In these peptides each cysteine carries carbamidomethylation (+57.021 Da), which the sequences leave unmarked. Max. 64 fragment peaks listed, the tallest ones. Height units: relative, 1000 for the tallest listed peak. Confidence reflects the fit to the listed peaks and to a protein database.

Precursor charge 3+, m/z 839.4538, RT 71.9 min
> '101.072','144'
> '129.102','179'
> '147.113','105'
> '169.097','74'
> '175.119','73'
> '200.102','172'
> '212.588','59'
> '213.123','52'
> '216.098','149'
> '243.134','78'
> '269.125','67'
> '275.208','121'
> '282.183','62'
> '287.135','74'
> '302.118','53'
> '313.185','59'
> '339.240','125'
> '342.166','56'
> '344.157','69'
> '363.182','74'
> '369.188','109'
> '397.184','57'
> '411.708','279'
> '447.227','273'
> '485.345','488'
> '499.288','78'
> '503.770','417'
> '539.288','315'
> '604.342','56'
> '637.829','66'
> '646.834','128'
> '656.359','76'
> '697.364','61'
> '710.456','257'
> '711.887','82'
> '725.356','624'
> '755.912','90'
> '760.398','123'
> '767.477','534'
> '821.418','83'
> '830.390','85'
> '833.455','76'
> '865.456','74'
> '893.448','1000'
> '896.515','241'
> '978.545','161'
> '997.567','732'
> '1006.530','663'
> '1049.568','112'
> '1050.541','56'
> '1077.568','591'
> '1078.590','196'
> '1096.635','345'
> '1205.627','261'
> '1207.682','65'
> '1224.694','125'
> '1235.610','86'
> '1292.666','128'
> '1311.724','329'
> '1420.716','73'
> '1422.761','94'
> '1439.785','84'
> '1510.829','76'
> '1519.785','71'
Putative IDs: {"[Formyl]-SPRPTSAPAIAQSQVTEGPGAPIKK": "55%", "S[Formyl]PRPTSAPAIAQSQVTEGPGAPIKK": "30%"}
Source protein: Protein 4.1 (Epb41, P48193)
Location: 556-580
Peak identities under the best match: 101.072 -> Q immonium, 129.102 -> y1-H2O, 147.113 -> y1, 169.097 -> int(AP), 200.102 -> int(AQ), 216.098 -> int(QS), 269.125 -> int(AQS-H2O), 275.208 -> y2, 282.183 -> int(PAI), 287.135 -> int(AQS), 313.185 -> int(IAQ), 339.240 -> int(PIK), 344.157 -> int(QSQ), 363.182 -> b7++, 369.188 -> b3, 411.708 -> b8++, 447.227 -> b9++, 485.345 -> y4, 499.288 -> y10++, 503.770 -> b10++, 539.288 -> b11++, 604.342 -> y12-NH3++, 637.829 -> b13-H2O++, 646.834 -> b13++, 697.364 -> a7, 710.456 -> y7, 711.887 -> y14-NH3++, 725.356 -> b7, 755.912 -> y15++, 760.398 -> b15++, 767.477 -> y8, 833.455 -> prec-H2O+++, 865.456 -> a9, 893.448 -> b9, 896.515 -> y9, 997.567 -> y10, 1006.530 -> b10, 1049.568 -> a11, 1077.568 -> b11, 1096.635 -> y11, 1205.627 -> b12, 1224.694 -> y12, 1292.666 -> b13, 1311.724 -> y13, 1420.716 -> b14, 1422.761 -> y14-NH3, 1439.785 -> y14, 1510.829 -> y15, 1519.785 -> b15

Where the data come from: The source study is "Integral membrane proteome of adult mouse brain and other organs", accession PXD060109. The specimen is from Mus musculus. Conditions of this sample: genotype: wild type; material: heart; extract: integral membrane fraction (carbonate-extracted); time: adult. Proteolysis was carried out with trypsin.